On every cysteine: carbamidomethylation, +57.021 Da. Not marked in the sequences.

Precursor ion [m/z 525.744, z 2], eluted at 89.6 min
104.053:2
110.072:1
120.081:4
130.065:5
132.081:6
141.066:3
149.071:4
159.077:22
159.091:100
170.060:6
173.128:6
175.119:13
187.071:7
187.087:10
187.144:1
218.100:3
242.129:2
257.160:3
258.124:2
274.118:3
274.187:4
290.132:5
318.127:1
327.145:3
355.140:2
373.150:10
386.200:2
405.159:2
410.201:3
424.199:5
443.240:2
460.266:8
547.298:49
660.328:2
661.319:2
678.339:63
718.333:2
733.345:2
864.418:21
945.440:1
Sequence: N(+0.98)AWMSWVR - 0.99
PTMs: deamidation on N1
Elemental formula: C48H67N13O12S
Cleavages seen: 6 of 7
Protein: Immunoglobulin heavy variable 3-15 (IGHV3-15, A0A0B4J1V0)
Position in protein: 50-57
Protein's organism: Homo sapiens
Measured neutral mass: 1049.473 Da
Fragment matches: imm M 104.053, a2 159.077, imm W 159.091, y1 175.119, b2 187.071, y2-NH3 257.160, int(AW) 258.124, int(SW) 274.118, y2 274.187, int(WM-CO) 290.132, int(WM) 318.127, b3-H2O 355.140, b3 373.150, int(WMS) 405.159, y6-NH3 2+ 424.199, y3-NH3 443.240, y3 460.266, y4 547.298, y5-H2O 660.328, y5 678.339, y6 864.418

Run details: This one is from Homo sapiens. Sample conditions: material: saliva; clinical group: healthy; fraction: 8. Tandem mass spectra were obtained by HCD.